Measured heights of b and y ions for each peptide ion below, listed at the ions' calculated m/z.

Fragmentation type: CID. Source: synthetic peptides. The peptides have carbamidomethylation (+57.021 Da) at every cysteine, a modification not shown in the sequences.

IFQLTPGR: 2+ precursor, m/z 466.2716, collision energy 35
peak 671.383 100.0 y6+
peak 543.325 86.9 y5+
peak 430.241 75.8 y4+
peak 329.193 69.7 y3+
peak 389.218 60.6 b3+
peak 336.195 54.5 y6++
peak 261.160 41.4 b2+
peak 502.302 39.4 b4+
peak 603.350 32.3 b5+
peak 818.452 26.3 y7+
peak 409.730 21.2 y7++
peak 175.119 4.0 y1+
peak 215.624 2.0 y4++
peak 232.140 2.0 y2+
peak 757.424 1.0 b7+

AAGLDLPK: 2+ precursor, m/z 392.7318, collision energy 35
peak 642.382 100.0 y6+
peak 143.081 20.0 b2+
peak 472.277 12.0 y4+
peak 357.250 9.0 y3+
peak 244.166 5.0 y2+
peak 713.419 5.0 y7+
peak 313.187 4.0 b4+
peak 541.298 4.0 b6+
peak 585.361 4.0 y5+
peak 428.214 3.0 b5+
peak 200.103 2.0 b3+
peak 321.695 1.0 y6++

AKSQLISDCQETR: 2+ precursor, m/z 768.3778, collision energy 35
peak 895.357 100.0 y7+
peak 1008.441 56.0 y8+
peak 693.298 34.0 y5+
peak 1336.616 33.0 y11+
peak 641.398 25.0 b6+
peak 1121.526 22.0 y9+
peak 843.457 21.0 b8+
peak 808.325 18.0 y6+
peak 728.430 11.0 b7+
peak 1260.589 9.0 b11+
peak 276.167 8.0 y2+
peak 528.314 8.0 b5+
peak 1249.584 8.0 y10+
peak 732.859 7.0 y12++
peak 533.268 4.0 y4+
peak 625.296 3.0 y10++
peak 1131.546 3.0 b10+
peak 1361.637 3.0 b12+
peak 287.171 2.0 b3+
peak 405.209 2.0 y3+
peak 415.230 2.0 b4+
peak 1003.488 2.0 b9+
peak 448.182 1.0 y7++

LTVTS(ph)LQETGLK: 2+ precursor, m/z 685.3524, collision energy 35
peak 578.286 100.0 y10++
peak 628.810 98.0 y11++
peak 547.309 89.0 y5+
peak 675.367 81.0 y6+
peak 1056.497 74.0 y9+
peak 528.752 70.0 y9++
peak 955.450 55.0 y8+
peak 418.266 45.0 y4+
peak 788.451 37.0 y7+
peak 582.253 32.0 b5+
peak 1155.566 32.0 y10+
peak 415.255 24.0 b4+
peak 317.218 18.0 y3+
peak 215.139 15.0 b2+
peak 823.396 12.0 b7+
peak 952.439 9.0 b8+
peak 1223.592 9.0 b11+
peak 260.197 8.0 y2+
peak 478.228 8.0 y8++
peak 1110.508 8.0 b10+
peak 314.207 7.0 b3+
peak 1256.613 5.0 y11+
peak 394.729 4.0 y7++
peak 1053.486 4.0 b9+
peak 338.187 3.0 y6++
peak 695.338 2.0 b6+

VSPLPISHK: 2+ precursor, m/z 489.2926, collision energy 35
peak 396.242 100.0 y7++
peak 581.341 18.0 y5+
peak 791.477 14.0 y7+
peak 439.758 10.0 y8++
peak 187.108 3.0 b2+

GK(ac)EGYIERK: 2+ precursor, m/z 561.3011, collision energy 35
peak 765.425 100.0 y6+
peak 894.468 89.0 y7+
peak 228.134 38.0 b2+
peak 545.341 36.0 y4+
peak 303.214 34.0 y2+
peak 432.257 23.0 y3+
peak 357.177 22.0 b3+
peak 532.790 18.0 y8++
peak 708.404 16.0 y5+
peak 447.738 15.0 y7++
peak 819.388 14.0 b7+
peak 975.489 13.0 b8+
peak 690.346 8.0 b6+
peak 414.198 6.0 b4+
peak 577.262 6.0 b5+
peak 488.248 5.0 b8++
peak 383.216 4.0 y6++

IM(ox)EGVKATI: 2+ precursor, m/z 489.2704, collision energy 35
peak 717.414 100.0 y7+
peak 432.282 61.0 y4+
peak 261.127 41.0 b2+
peak 423.723 39.0 b8++
peak 588.372 35.0 y6+
peak 846.439 28.0 b8+
peak 546.259 27.0 b5+
peak 390.169 18.0 b3+
peak 745.391 15.0 b7+
peak 864.450 15.0 y8+
peak 233.150 12.0 y2+
peak 674.354 7.0 b6+
peak 531.350 6.0 y5+
peak 447.191 5.0 b4+
peak 304.187 3.0 y3+
peak 373.199 2.0 b7++
peak 337.681 1.0 b6++
peak 359.211 1.0 y7++

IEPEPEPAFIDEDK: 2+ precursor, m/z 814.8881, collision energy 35
peak 693.825 100.0 y12++
peak 1160.547 21.0 y10+
peak 580.777 7.0 y10++
peak 1386.642 5.0 y12+
peak 758.346 4.0 y13++
peak 792.377 3.0 b7+
peak 934.452 3.0 y8+
peak 469.229 2.0 b4+
peak 645.298 2.0 y11++
peak 766.362 1.0 y6+

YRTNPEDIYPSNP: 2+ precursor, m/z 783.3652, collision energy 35
peak 725.833 100.0 b12++
peak 1152.532 95.0 b9+
peak 989.469 43.0 b8+
peak 414.198 39.0 y4+
peak 577.262 32.0 y5+
peak 761.358 8.0 b6+
peak 876.385 6.0 b7+
peak 1450.660 6.0 b12+
peak 535.262 5.0 b4+
peak 1031.468 5.0 y9+
peak 1336.617 5.0 b11+
peak 625.296 3.0 b10++
peak 690.346 3.0 y6+
peak 576.770 2.0 b9++
peak 668.812 2.0 b11++
peak 317.146 1.0 y3+

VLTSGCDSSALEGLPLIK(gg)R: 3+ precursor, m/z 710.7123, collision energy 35
peak 740.478 100.0 y5+
peak 908.965 38.0 y16++
peak 370.742 29.0 y5++
peak 910.583 27.0 y7+
peak 699.409 25.0 y12++
peak 865.449 25.0 y15++
peak 530.341 11.0 y3+
peak 836.938 9.0 y14++
peak 1277.568 9.0 b13+
peak 853.562 8.0 y6+
peak 417.257 7.0 y2+
peak 643.425 6.0 y4+
peak 314.207 5.0 b3+
peak 213.160 4.0 b2+
peak 455.795 4.0 y7++
peak 612.377 4.0 y10++
peak 618.292 4.0 b6+
peak 978.420 4.0 b10+
peak 1039.626 4.0 y8+
peak 427.285 3.0 y6++
peak 458.261 3.0 b5+
peak 520.317 3.0 y8++
peak 655.893 3.0 y11++
peak 756.923 3.0 y13++
peak 907.383 3.0 b9+
peak 1390.652 3.0 b14+
peak 401.239 2.0 b4+
peak 576.859 2.0 y9++
peak 820.351 2.0 b8+
peak 1016.031 2.0 y18++
peak 1091.504 2.0 b11+
peak 733.319 1.0 b7+
peak 1220.546 1.0 b12+